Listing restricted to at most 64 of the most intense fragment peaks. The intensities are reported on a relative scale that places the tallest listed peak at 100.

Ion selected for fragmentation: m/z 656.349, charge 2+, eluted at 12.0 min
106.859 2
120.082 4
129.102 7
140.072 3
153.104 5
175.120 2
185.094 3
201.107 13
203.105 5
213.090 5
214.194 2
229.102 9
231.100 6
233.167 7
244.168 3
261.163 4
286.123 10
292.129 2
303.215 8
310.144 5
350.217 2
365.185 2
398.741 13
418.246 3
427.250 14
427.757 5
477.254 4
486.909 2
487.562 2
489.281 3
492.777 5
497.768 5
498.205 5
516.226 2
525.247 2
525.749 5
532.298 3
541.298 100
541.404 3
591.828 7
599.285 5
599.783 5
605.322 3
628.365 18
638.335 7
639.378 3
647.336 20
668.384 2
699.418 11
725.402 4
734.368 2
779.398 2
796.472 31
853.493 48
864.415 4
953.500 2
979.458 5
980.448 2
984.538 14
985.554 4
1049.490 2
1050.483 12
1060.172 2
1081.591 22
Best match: ETPMGPPLADRK (90%)
Backbone bonds with an ion: 9 of 11; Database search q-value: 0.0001; Protein's organism: Acididesulfobacillus acetoxydans; Residues whose order the peaks leave open: P7-L8, R11-K12
Assigned peaks:
129.10: y1-H2O
201.11: internal PM-CO
203.11: a2
213.09: b2-H2O
229.10: internal PM
231.10: b2
286.12: internal PMG
303.22: y2
310.14: b3-H2O
350.22: y6^2
398.74: y7^2
418.25: y3
427.25: y8^2
489.28: y4
492.78: y9^2
498.21: b5-H2O
516.23: b5
532.30: y10-H2O^2
541.30: y10^2
591.83: y11^2
647.34: parent-H2O^2
699.42: y6
796.47: y7
853.49: y8
984.54: y9
1081.59: y10

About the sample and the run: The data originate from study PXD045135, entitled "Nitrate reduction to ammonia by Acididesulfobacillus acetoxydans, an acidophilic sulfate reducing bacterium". Biological source: Acididesulfobacillus acetoxydans. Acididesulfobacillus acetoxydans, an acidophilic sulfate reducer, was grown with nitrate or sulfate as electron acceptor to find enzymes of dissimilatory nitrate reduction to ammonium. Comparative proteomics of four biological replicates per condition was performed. Sample conditions: strain: DSM 29876; material: cells; medium: anoxic basal medium with glycerol and yeast extract; time: mid-exponential phase; treatment: sulfate as electron acceptor (20 mM sulfate). Protein digestion was performed with trypsin. Fragmentation: HCD; instrument: Orbitrap Exploris 480.